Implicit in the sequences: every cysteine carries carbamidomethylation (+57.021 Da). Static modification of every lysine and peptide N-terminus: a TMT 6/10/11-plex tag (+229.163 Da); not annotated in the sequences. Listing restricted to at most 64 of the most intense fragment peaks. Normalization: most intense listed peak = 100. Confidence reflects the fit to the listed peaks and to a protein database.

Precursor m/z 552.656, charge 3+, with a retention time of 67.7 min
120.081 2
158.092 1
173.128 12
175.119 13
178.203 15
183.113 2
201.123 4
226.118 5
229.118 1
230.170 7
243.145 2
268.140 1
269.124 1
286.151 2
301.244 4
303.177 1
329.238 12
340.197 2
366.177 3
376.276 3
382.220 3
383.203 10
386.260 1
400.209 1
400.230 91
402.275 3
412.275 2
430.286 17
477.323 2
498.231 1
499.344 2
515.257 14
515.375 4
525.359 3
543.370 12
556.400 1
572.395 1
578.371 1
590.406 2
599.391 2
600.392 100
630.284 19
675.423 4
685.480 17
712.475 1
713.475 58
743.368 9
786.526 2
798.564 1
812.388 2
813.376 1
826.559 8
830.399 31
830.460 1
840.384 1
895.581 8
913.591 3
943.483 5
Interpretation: VTIGLLSLDDPQR (prob. 99%)
Formula: C70[13C]4H127N18[15N]O23
Backbone bonds with an ion: 12 of 12
Observed mass: 1654.946 Da
Residues whose order the peaks leave open: none
Assigned peaks:
y1: 175.119
y2: 303.177
y3: 400.230
y4: 515.257
y5: 630.284
y6: 743.368
y7: 830.399
y8: 943.483
b1: 329.238
b2: 430.286
b3: 543.370
b4: 600.392
b5: 713.475
b6: 826.559
b7: 913.591
y1-NH3: 158.092
y2-NH3: 286.151
y3-H2O: 382.220
y3-NH3: 383.203
y4-NH3: 498.231
y7-H2O: 812.388
y7-NH3: 813.376
b2-H2O: 412.275
b3-H2O: 525.359
b7-H2O: 895.581
a1: 301.244
a3: 515.375
a4: 572.395
a5: 685.480
a6: 798.564
internal LS-CO: 173.128
internal LS-H2O: 183.113
internal LS: 201.123
internal PQ: 226.118
internal LD: 229.118
intact tag: 230.170

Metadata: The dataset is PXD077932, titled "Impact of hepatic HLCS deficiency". Organism: Mus musculus. The sample: run type: fraction series; material: liver; genotype: Hlcs floxed; time: 24 h fasted; tmt mix: eGFP-injected control and iCre-injected Hlcs liver knockout; fraction: 9. The proteins underwent trypsin digestion. Fragmentation: HCD; instrument: Orbitrap Fusion Lumos.